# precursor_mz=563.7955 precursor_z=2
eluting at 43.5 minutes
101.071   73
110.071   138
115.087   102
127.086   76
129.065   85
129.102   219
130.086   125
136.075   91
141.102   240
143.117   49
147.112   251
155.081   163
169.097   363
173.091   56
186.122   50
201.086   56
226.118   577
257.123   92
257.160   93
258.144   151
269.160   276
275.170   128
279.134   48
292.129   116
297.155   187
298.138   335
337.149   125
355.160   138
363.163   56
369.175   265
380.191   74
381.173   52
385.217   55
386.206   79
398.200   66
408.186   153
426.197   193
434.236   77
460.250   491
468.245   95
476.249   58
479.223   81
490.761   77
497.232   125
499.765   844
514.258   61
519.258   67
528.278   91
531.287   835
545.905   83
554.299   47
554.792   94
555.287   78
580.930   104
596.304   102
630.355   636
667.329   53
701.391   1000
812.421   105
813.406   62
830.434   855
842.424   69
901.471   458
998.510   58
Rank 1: AGPAEAVAGQQK (prob. 0.99)
Share of listed intensity explained: 87%; Cleavages seen: 10 of 11; Measured neutral mass: 1125.576 Da; Order not shown by the fragments: G9-Q10
Peak assignments:
ion	m/z
y1	147.112
y2	275.170
y4	460.250
y5	531.287
y6	630.355
y7	701.391
y8	830.434
y9	901.471
y10++	499.765
y11++	528.278
b2	129.065
b3	226.118
b4	297.155
b5	426.197
b6	497.232
b7	596.304
y1-H2O	129.102
y1-NH3	130.086
y2-H2O	257.160
y2-NH3	258.144
y3-H2O	385.217
y3-NH3	386.206
y5-NH3	514.258
y8-H2O	812.421
y8-NH3	813.406
y10-H2O++	490.761
b5-H2O	408.186
b6-H2O	479.223
a2	101.071
a4	269.160
a5	398.200
parent-H2O++	554.792
parent-NH3++	555.287
int(GP-CO)	127.086
int(PA-CO)	141.102
int(GP)	155.081
int(PA)	169.097
int(AE-CO)	173.091
int(AE)	201.086
int(QQ)	257.123
int(PAE)	298.138
int(GPAE)	355.160
int(PAEA)	369.175
int(PAEAV)	468.245

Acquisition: Organism(s): Homo sapiens. Digestion was done with trypsin. These are HCD spectra.